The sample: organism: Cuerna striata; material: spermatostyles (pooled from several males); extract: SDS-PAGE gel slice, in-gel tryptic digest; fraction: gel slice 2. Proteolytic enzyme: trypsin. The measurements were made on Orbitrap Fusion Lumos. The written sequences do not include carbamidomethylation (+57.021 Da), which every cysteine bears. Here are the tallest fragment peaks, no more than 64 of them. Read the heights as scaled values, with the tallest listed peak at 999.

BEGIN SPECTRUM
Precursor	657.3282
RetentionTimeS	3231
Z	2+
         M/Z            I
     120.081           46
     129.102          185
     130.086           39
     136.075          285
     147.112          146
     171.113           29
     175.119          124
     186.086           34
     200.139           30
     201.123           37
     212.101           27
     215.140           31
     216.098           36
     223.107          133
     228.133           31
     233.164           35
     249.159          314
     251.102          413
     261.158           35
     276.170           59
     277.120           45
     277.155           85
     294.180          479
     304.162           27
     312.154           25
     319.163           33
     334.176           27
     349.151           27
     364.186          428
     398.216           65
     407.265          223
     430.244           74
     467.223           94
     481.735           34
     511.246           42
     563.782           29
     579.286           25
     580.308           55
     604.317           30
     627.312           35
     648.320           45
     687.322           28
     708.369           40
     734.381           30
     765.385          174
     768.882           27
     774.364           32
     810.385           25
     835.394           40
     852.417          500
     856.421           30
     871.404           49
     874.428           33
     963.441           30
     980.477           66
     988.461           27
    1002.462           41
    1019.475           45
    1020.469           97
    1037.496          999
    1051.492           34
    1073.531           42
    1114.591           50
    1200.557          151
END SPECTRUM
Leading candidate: LYGQSGQLYER (firm, 99%)
Modifications: none | Elemental formula: C58H88N16O19 | Theoretical neutral mass: 1312.6412 Da | Protein match: PLAT domain-containing protein (g.26297, A0A1B6GYP9) | Protein positions: 1394-1404 | Measured neutral mass: 1312.642 Da | Residues whose order the peaks leave open: none
Fragment assignments:
- immonium Y, 136.075
- y1, 175.119
- internal GQ, 186.086
- internal QS, 216.098
- a2, 249.159
- b2, 277.155
- y2, 304.162
- b3, 334.176
- internal YGQ, 349.151
- y3, 467.223
- y8-H2O++, 481.735
- y4, 580.308
- parent-H2O++, 648.320
- y5, 708.369
- y6, 765.385
- y7-NH3, 835.394
- y7, 852.417
- y8-NH3, 963.441
- y8, 980.477
- y9-H2O, 1019.475
- y9-NH3, 1020.469
- y9, 1037.496
- y10, 1200.557